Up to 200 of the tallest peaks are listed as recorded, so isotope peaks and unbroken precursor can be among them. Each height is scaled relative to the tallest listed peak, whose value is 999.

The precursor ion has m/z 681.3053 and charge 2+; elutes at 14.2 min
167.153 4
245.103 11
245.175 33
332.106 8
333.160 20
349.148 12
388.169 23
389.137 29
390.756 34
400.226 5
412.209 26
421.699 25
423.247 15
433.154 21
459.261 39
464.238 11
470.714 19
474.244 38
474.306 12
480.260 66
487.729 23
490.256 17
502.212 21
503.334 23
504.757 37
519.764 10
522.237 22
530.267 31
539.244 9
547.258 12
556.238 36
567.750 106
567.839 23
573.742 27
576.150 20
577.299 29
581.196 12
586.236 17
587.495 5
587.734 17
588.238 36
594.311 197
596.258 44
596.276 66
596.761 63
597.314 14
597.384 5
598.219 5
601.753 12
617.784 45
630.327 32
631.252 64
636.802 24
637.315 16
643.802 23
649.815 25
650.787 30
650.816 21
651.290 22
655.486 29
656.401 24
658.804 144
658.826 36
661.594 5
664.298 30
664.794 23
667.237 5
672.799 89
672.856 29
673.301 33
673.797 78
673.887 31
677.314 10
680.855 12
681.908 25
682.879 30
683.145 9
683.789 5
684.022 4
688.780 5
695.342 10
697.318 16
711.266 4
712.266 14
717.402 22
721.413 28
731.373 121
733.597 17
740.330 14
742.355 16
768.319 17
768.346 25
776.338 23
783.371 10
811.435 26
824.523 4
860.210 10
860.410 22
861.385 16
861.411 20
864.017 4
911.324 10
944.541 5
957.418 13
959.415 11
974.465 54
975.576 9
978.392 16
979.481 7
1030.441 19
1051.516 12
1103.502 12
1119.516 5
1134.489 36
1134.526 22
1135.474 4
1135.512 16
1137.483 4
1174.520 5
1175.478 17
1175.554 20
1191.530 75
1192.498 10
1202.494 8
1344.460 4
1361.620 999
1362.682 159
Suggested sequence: (+57.02)-IGC(+57.02)NEHNFASR (85%)
Modifications: carbamidomethylation on the N-terminus and carbamidomethylation on C3
Chemical formula: C55H84N20O19S
Theoretical neutral mass: 1360.5942 Da
Precursor mass error: +1.3 ppm
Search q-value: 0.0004
Measured neutral mass: 1360.596 Da
Order not shown by the fragments: F8-R11
Assigned peaks:
* 388.169 = b3
* 421.699 = y7-H2O++
* 480.260 = y4
* 487.729 = y8++
* 502.212 = b4
* 567.750 = y9++
* 587.734 = y10-NH3++
* 594.311 = y5
* 596.258 = y10++
* 596.761 = y10++ 13C
* 631.252 = b5
* 672.799 = prec-NH3++
* 673.301 = prec-NH3++ 13C
* 731.373 = y6
* 768.319 = b6
* 860.410 = y7
* 861.411 = y7 13C
* 957.418 = y8-NH3
* 974.465 = y8
* 1134.489 = y9
* 1191.530 = y10
* 1361.620 = prec

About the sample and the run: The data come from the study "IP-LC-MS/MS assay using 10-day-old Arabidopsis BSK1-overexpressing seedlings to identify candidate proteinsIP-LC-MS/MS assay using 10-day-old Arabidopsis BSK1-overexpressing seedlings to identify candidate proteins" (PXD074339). The sample derives from Arabidopsis thaliana. Experimental condition: material: seedlings; time: 10 days; extract: anti-GFP immunoprecipitation. Protease: trypsin. MS2 spectra: CID, acquired on timsTOF Pro.